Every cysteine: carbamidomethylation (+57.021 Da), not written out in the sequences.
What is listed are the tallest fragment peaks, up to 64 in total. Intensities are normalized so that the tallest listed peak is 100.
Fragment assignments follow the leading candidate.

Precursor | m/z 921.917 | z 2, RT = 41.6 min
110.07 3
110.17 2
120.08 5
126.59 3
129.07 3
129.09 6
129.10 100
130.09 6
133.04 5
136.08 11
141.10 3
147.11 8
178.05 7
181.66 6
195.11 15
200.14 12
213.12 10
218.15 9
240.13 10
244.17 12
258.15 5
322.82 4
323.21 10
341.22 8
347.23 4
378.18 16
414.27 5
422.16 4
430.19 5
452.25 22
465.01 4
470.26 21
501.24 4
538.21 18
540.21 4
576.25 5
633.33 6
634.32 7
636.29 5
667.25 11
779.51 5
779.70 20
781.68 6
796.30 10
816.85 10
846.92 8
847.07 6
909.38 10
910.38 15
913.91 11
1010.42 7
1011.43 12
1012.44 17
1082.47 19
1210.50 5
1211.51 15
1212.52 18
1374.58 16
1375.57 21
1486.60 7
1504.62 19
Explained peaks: y1-H2O 129.10; y1-NH3 130.09; C(cam) immonium 133.04; Y immonium 136.08; y1 147.11; b2-H2O 195.11; y2-H2O 200.14; b2 213.12; y2 218.15; b3-H2O 323.21; b3 341.22; y3 378.18; int. EYE 422.16; b4-H2O 452.25; b4 470.26; y4 538.21; b5 633.33; y5 667.25; y6 796.30; y7 909.38; y8 1010.42; y10 1210.50
Leading candidate: [Formyl]-LAKEYEATLEECCAK
P(correct): 85%
Competing matches: another sequence or form, probability 15%
Mods: formylation on the N-terminus; Formula: C77H123N19O29S2; Theoretical neutral mass: 1841.8176 Da; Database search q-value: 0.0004; From protein: Albumin (ALB, P02769); Residues: 372-386; Taxon: Bos taurus; Residues the ladder does not order: L1-A2, E6-A7

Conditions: Source species: Mus musculus. The digesting enzyme was trypsin. Instrument used: Orbitrap Eclipse. Fragmentation used: HCD.